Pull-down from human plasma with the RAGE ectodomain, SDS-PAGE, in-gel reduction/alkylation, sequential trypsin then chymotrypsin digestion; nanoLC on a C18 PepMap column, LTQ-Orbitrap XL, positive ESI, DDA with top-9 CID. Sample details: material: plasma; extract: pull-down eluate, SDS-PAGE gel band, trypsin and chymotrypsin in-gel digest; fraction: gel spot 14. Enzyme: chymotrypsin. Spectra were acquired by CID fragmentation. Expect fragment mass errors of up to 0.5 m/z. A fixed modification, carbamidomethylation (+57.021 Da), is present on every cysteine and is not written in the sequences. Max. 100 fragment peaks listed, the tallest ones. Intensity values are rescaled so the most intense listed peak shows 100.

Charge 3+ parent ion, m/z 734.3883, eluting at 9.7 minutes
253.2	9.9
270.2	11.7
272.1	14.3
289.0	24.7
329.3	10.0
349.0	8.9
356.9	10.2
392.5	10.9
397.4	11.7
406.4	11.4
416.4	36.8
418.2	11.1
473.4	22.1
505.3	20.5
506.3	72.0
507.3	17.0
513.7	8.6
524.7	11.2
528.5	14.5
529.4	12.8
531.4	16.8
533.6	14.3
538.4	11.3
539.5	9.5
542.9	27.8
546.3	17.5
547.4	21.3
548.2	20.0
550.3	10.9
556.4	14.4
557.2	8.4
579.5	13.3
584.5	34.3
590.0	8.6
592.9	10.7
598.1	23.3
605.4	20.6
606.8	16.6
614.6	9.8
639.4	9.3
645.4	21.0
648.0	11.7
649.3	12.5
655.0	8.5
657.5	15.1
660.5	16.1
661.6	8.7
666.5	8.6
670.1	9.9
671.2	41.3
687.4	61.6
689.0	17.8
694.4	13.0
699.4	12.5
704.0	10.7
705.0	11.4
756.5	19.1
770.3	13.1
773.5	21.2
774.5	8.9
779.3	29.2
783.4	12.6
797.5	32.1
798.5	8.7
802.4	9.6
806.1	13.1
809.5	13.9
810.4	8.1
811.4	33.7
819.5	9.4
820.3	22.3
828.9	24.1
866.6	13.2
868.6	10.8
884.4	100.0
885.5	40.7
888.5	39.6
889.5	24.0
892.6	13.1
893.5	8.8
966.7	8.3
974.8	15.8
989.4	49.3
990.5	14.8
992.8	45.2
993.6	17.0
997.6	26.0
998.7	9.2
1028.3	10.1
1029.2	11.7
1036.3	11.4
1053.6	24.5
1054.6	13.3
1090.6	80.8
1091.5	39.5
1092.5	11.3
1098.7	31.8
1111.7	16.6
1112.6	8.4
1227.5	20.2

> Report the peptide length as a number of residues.
21 residues.

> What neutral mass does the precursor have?
2200.143 Da, from (m/z − 1.00728) × 3.

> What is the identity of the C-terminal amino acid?
It is lysine (K).

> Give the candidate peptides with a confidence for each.
LREGKQVGSGVTTDQVQAEAK [0.99]

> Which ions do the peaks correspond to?
1090.6 [y10], 989.4 [y9], 992.8 [b19++], 888.5 [y8], 1091.5 [y10 isotope], 584.5 [b5], 811.4 [b7], 779.3 [b15++], 889.5 [y8 isotope], 773.5 [y7], 645.4 [y6], 546.3 [y5], 1111.7 [b11], 606.8 [b12++], 657.5 [b13++], 990.5 [y9 isotope], 556.4 [b11++ or a5], 809.5 [y16++], 892.6 [b17++], 694.4 [b6-H2O], 270.2 [b2], 406.4 [b7++], 418.2 [y4], 868.6 [b8], 356.9 [b6++], 1028.3 [b20++], 774.5 [y7 isotope], 1112.6 [b11 isotope], 966.7 [y19++]

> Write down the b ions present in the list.
b2, b5, b6, b7, b8, b11, b12, b13, b15, b17, b19 and b20.

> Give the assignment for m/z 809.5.
The peak at m/z 809.5 is assigned to y16++, which represents the last 16 residues (QVGSGVTTDQVQAEAK), charge 2+.

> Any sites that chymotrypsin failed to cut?
Missed cleavages: 1; C-terminal to L1.